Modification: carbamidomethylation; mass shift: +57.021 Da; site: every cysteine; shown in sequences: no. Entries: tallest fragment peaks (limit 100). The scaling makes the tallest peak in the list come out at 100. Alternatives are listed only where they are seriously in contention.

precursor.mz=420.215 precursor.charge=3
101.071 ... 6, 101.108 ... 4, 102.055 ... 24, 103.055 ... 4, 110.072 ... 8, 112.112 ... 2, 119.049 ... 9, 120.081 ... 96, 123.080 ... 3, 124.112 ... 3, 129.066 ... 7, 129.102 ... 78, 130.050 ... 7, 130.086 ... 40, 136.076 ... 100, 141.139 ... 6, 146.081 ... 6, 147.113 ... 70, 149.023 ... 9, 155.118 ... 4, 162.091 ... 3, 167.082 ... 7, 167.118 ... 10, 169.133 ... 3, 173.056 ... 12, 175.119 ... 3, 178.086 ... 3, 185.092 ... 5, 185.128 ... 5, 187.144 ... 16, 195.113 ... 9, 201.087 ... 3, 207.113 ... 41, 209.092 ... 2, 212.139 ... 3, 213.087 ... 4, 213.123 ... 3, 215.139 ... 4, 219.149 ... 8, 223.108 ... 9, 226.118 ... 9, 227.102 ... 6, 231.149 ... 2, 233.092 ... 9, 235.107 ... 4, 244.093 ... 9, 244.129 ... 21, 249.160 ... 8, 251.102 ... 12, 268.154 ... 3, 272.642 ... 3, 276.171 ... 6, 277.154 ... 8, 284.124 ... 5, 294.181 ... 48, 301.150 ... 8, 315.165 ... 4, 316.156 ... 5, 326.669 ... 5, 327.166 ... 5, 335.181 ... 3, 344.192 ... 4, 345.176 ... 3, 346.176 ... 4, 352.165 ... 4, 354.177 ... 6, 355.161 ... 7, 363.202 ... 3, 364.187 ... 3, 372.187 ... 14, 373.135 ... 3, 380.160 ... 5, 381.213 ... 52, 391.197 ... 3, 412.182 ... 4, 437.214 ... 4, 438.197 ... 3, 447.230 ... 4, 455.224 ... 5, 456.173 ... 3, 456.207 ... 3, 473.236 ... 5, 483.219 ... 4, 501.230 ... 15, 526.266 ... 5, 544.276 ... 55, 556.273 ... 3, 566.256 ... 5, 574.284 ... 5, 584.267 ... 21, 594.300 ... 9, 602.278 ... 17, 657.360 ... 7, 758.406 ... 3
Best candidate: KDGAETLYSFK
Confidence in the match: very strong
PTMs: none | Theoretical neutral mass: 1257.6241 Da | Bond coverage: 9 of 10
Explained peaks:
mz,ion
101.071,internal-GA-CO
101.108,a1
102.055,imm(E)
120.081,imm(F)
129.066,internal-GA
129.102,y1-H2O
130.086,y1-NH3
136.076,imm(Y)
147.113,y1
173.056,internal-DG
178.086,b4-NH3^2+
187.144,internal-TL-CO
201.087,internal-AE
207.113,internal-SF-CO
215.139,internal-TL
223.108,internal-YS-CO
226.118,b2-H2O
227.102,b2-NH3
233.092,internal-YS-H2O
235.107,internal-SF
244.093,internal-DGA
244.129,b2
251.102,internal-YS
272.642,y4^2+
276.171,y2-H2O
277.154,y2-NH3
284.124,b3-NH3
294.181,y2
301.150,b3
344.192,a4
354.177,b4-H2O
355.161,b4-NH3
363.202,y3-H2O
364.187,y3-NH3
372.187,b4
373.135,internal-DGAE
381.213,y3
473.236,a5
483.219,b5-H2O
501.230,b5
526.266,y4-H2O
544.276,y4
574.284,a6
584.267,b6-H2O
602.278,b6
657.360,y5
758.406,y6

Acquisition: Sample species: Rattus norvegicus. Conditions of this sample: method: nanoLC-MS/MS, data-dependent acquisition, label-free. The peptides result from digestion with trypsin.